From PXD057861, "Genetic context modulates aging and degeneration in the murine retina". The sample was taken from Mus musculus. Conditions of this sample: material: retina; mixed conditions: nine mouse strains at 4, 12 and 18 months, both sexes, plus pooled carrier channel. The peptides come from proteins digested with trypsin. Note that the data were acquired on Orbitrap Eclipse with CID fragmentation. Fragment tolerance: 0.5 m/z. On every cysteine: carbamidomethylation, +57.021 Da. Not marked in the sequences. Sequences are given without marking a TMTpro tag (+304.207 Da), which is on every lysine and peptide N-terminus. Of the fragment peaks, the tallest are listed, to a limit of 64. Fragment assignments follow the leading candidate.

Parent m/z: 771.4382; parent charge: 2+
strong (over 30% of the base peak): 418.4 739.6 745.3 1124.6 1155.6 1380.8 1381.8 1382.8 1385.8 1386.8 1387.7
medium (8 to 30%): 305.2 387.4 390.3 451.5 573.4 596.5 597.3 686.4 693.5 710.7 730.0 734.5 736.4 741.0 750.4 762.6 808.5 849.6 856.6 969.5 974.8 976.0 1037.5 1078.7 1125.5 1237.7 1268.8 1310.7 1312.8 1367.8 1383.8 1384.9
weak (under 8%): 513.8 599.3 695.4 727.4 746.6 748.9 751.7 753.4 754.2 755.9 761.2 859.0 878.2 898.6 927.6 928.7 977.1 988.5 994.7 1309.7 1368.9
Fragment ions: {"y3": 387.4, "a1": 390.3, "b1": 418.4, "y5": 573.4, "y6": 686.4, "b4": 693.5, "prec-H2O 2+": 762.6, "y7": 849.6, "b5": 856.6, "b6": 969.5, "y9": 1037.5, "y10": 1124.6, "y10 isotope": 1125.5, "b8": 1155.6, "b9": 1268.8, "b10": 1367.8, "b10 isotope": 1368.9}
Interpretation: ISGMYLGEIVR
Reliability: confident, 99%
PTMs: only the fixed ones
Formula: C63[13C]7H117N15[15N]2O19S
Explained intensity: 31%
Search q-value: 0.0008
Neutral mass: 1540.862 Da
Specificity: one end was not made by the enzyme